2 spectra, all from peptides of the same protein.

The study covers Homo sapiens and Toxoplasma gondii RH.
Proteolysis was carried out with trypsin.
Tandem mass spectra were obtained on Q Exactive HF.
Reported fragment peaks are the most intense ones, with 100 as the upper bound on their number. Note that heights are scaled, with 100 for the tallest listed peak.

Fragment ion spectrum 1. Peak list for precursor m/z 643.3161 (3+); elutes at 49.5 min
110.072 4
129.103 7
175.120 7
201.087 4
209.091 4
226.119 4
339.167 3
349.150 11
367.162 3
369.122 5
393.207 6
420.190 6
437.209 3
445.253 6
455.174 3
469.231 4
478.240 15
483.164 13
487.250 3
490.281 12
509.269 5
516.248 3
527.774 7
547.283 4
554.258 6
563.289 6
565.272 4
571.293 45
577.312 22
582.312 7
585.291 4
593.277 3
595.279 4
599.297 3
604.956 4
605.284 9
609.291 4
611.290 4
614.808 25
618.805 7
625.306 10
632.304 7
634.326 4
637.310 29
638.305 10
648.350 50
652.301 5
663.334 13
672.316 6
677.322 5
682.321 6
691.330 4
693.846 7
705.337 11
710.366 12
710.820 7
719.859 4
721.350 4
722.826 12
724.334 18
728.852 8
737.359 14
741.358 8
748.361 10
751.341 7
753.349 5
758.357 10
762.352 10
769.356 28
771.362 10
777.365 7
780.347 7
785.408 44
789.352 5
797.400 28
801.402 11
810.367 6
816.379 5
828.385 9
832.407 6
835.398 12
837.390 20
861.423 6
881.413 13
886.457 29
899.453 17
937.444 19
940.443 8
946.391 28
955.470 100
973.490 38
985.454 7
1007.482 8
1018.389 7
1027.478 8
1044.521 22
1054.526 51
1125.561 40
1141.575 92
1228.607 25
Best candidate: QPASASSASPASTHASPAFR
Match confidence: firm, 99%
Ion assignments:
- 175.12: y1
- 490.28: y4
- 577.31: y5
- 648.35: y6
- 785.41: y7
- 393.21: y7^2
- 886.46: y8
- 973.49: y9
- 487.25: y9^2
- 1044.52: y10
- 1141.58: y11
- 571.29: y11^2
- 1228.61: y12
- 614.81: y12^2
- 693.85: y14^2
- 737.36: y15^2
- 226.12: b2
- 955.47: y9-H2O
- 478.24: y9-H2O^2
- 728.85: y15-NH3^2
- 209.09: b2-NH3
- 367.16: b4-NH3
- 437.21: b5-H2O
- 682.32: b8-H2O
- 769.36: b9-H2O
- 937.44: b11-H2O
- 710.82: b16-H2O^2
- 637.31: precursor-H2O^3
- 565.27: int. PASTHA
- 110.07: Imm-H

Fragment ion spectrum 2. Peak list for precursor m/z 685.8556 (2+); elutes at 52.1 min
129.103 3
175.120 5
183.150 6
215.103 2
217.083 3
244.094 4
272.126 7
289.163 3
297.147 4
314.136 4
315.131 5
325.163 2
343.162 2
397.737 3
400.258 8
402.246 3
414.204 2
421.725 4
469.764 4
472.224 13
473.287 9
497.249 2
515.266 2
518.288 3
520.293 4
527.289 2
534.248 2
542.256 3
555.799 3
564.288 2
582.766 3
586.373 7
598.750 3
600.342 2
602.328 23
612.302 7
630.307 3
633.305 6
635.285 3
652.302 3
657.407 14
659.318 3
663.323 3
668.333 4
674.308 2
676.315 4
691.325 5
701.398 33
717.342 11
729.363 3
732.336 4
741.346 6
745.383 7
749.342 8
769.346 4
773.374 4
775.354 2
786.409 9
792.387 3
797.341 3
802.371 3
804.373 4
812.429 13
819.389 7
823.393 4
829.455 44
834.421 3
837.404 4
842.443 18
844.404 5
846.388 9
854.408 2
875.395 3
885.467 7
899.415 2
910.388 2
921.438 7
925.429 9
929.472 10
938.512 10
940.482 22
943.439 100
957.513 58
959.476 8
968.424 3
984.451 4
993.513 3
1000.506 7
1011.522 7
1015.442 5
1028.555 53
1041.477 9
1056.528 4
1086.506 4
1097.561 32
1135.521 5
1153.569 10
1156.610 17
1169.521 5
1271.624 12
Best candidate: VDGAAQQVEAINR
Match confidence: firm, 99%
Ion assignments:
- 175.12: y1
- 289.16: y2
- 402.25: y3
- 473.29: y4
- 602.33: y5
- 701.40: y6
- 829.46: y7
- 957.51: y8
- 1028.56: y9
- 1156.61: y11
- 1271.62: y12
- 215.10: b2
- 272.13: b3
- 343.16: b4
- 414.20: b5
- 542.26: b6
- 812.43: y7-NH3
- 940.48: y8-NH3
- 1011.52: y9-NH3
- 652.30: b7-H2O
- 244.09: int. DGA
- 315.13: int. DGAA

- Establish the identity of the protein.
  N-acetyltransferase B complex (NatB) non catalytic subunit (BN1205_045650, V4ZCZ1, Toxoplasma gondii).

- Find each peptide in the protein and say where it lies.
  QPASASSASPASTHASPAFR (577-596), VDGAAQQVEAINR (841-853).

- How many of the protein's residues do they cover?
  33 of 1382 residues (2%).